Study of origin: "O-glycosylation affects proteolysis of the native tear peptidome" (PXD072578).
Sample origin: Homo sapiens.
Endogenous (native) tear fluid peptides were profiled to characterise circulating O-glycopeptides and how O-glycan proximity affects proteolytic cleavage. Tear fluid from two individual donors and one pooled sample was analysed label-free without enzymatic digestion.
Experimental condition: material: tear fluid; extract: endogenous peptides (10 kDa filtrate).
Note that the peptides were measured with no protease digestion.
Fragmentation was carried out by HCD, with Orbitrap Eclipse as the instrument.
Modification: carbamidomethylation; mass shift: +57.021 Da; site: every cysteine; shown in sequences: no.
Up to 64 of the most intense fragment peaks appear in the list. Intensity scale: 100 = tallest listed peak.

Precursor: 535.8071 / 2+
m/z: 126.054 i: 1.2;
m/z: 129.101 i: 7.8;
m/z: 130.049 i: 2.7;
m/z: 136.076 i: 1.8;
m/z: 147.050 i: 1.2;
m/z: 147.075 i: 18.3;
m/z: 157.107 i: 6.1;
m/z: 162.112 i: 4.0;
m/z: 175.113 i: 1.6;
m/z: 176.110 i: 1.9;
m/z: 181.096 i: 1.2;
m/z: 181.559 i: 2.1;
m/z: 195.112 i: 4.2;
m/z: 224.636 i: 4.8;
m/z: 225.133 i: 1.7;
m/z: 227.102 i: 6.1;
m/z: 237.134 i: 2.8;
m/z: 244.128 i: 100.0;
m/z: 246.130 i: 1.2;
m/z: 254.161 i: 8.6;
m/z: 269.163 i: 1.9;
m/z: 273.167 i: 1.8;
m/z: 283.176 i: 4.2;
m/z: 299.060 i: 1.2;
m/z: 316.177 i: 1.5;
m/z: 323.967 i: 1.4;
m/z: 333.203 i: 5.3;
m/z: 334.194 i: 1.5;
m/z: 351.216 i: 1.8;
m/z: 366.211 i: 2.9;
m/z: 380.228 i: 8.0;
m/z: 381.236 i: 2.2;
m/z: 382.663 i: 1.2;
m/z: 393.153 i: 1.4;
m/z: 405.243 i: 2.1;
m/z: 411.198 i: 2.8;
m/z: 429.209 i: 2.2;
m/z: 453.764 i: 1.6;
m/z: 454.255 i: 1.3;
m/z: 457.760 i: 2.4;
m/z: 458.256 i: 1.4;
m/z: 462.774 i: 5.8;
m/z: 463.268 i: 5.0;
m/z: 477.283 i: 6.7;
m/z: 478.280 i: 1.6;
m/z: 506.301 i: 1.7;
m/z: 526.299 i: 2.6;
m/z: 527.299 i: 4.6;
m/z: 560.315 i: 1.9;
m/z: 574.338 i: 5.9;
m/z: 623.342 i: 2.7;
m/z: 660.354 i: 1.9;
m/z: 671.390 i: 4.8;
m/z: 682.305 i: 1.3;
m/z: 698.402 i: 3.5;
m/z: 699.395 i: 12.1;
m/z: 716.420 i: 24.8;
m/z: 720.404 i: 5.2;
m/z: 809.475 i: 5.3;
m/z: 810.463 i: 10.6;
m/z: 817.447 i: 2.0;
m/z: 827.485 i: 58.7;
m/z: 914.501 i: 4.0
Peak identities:
147.075,y1
244.128,y2
526.299,y5
623.342,y6
720.404,y7
817.447,y8
914.501,y9
457.760,y9^2
254.161,b2
351.216,b3
273.167,b5^2
699.395,b7
827.485,b8
462.774,b9^2
130.049,y1-NH3
227.102,y2-NH3
237.134,b2-NH3
333.203,b3-H2O
334.194,b3-NH3
809.475,b8-H2O
810.463,b8-NH3
405.243,b8-H2O^2
453.764,b9-H2O^2
454.255,b9-NH3^2
527.299,precursor-NH3^2
195.112,int PP
283.176,int PGK
380.228,int PPGK
477.283,int PPPGK
574.338,int PPPPGK
Match: RPPPPPGKPQ
Conf.: near certain, 99%
Formula: C49H79N15O12; Monoisotopic mass: 1069.6033 Da; Mass error: -3.4 ppm; Intensity explained: 74%; Cleavages seen: 8 of 9; Source protein: Basic salivary proline-rich protein 4 (PRB4, P10163); Location: 49-58; Precursor neutral mass: 1069.600 Da; Order not fixed by the main ion series: P6-G7